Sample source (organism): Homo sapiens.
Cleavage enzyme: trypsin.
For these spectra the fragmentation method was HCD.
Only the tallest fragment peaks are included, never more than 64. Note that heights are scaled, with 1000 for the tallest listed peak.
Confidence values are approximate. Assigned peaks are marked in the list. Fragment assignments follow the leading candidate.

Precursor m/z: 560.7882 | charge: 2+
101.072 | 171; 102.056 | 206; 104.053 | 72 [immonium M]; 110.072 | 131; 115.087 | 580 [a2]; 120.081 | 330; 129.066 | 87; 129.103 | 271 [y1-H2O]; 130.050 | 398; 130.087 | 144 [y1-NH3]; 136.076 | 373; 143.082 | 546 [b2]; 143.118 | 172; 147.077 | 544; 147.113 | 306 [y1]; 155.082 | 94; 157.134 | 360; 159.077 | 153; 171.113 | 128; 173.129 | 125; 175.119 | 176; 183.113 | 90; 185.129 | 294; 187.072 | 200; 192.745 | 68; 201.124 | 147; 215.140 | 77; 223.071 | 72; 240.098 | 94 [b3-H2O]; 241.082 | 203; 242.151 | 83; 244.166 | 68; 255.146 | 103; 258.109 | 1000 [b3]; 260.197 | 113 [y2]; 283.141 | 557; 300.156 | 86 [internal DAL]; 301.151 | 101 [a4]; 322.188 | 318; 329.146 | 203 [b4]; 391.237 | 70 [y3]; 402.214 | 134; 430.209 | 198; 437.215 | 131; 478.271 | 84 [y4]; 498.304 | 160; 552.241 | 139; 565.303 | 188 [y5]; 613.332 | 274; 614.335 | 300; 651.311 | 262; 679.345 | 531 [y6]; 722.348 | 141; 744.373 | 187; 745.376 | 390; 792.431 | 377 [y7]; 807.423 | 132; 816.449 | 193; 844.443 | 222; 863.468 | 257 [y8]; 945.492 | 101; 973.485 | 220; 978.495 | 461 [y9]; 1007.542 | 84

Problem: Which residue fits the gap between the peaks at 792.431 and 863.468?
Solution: Here the gap is 71.037, a match for alanine (A) with its residue mass of 71.037.

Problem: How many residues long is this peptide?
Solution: The peptide is 11 residues long.

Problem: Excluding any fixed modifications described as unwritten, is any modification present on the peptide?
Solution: No modifications to list.

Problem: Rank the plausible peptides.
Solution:
1. AADALNSSMLK (99%)

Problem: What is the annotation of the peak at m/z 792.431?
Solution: It is y7 at m/z 792.431: the last 7 residues (LNSSMLK), charge 1+.

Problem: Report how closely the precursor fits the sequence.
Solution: By calculation the m/z is 560.7870, which means an error of +2.2 ppm.

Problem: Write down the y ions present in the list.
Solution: y1, y2, y3, y4, y5, y6, y7, y8 and y9.

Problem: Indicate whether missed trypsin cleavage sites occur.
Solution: No missed cleavages.